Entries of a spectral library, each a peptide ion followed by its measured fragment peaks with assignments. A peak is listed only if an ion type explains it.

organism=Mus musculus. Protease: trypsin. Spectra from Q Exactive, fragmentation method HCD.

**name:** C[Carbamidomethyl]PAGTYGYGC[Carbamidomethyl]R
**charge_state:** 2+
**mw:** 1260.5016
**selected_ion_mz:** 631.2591
mass/charge  relative abundance  ion
133.04  649  a1
169.10  172  int PA
230.10  185  a2
329.13  999  b3
551.24  338  y10++
555.24  186  y4
612.25  257  y5
622.25  276  parent-H2O++
622.75  783  parent-NH3++
775.31  764  y6
933.39  993  y8
1004.41  922  y9
Est. probability: 99%

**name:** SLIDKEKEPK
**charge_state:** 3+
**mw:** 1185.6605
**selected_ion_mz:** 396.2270
mass/charge  relative abundance  ion
129.10  422  y1-H2O
130.09  97  y1-NH3
147.11  119  y1
173.13  999  a2
201.12  168  b2
226.15  110  y2-H2O
244.16  288  y2
355.20  27  y3-H2O
379.72  108  y6++
428.23  29  y7-H2O++
437.24  138  y7++
484.78  35  y8-H2O++
493.78  427  y8++
873.46  47  y7
Est. probability: 99%

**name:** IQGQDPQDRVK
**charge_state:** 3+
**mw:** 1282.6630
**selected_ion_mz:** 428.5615
mass/charge  relative abundance  ion
101.07  382  Imm-Q
147.11  131  y1
225.12  157  b2-NH3
242.15  243  b2
301.11  132  int GQD
371.71  999  y6++
521.77  422  y9++
576.79  158  y10-H2O++
577.28  461  y10-NH3++
585.80  160  y10++
742.42  680  y6
857.45  119  y7
Est. probability: 99%

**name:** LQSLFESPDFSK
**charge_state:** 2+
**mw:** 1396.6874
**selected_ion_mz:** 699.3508
mass/charge  relative abundance  ion
120.08  659  Imm-F
129.10  176  y1-H2O
130.09  82  y1-NH3
147.11  107  y1
173.13  110  int SL-CO
201.12  80  int SL
213.09  165  int PD
214.15  77  a2
216.10  87  int QS
225.12  413  b2-NH3
234.14  142  y2
242.15  999  b2
311.17  353  b3-H2O
312.15  78  b3-NH3
329.18  392  b3
360.16  93  int PDF
381.21  223  y3
424.26  80  b4-H2O
593.29  501  y5
633.80  89  y11-H2O++
680.32  407  y6
809.37  335  y7
956.44  584  y8
1069.53  172  y9
1138.54  83  y10-H2O
1156.55  923  y10
Est. probability: 99%